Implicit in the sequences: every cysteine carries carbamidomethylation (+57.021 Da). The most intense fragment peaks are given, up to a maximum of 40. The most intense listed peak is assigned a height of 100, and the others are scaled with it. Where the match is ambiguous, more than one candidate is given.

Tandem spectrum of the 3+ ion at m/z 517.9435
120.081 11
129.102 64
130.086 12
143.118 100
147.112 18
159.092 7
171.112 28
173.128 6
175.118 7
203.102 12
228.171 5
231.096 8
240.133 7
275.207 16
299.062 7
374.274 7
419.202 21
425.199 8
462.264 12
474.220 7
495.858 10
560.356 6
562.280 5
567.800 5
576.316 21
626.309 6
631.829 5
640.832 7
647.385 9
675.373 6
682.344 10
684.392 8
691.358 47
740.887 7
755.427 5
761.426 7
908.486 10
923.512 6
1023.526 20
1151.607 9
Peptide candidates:
- AVTEKDFNSWVKK: high
Mods: none | Chemical formula: C71H110N18O21 | Backbone bonds with an ion: 12 of 12 | Neutral mass: 1550.809 Da
Peak annotations:
mz,ion
120.081,imm. F
129.102,y1-H2O
130.086,y1-NH3
143.118,a2
147.112,y1
159.092,imm. W
171.112,b2
203.102,int TE-CO
228.171,int VK
231.096,int TE
275.207,y2
374.274,y3
474.220,int TEKD
560.356,y4
567.800,y9-NH3^2
576.316,y9^2
626.309,b6-H2O
631.829,y10-H2O^2
640.832,y10^2
647.385,y5
682.344,y11-H2O^2
691.358,y11^2
740.887,y12^2
761.426,y6
908.486,y7
1023.526,y8
1151.607,y9

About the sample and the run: This one is from Bacillus atrophaeus ATCC 9372. The digest was prepared with trypsin. Instrument for these spectra: Q Exactive HF.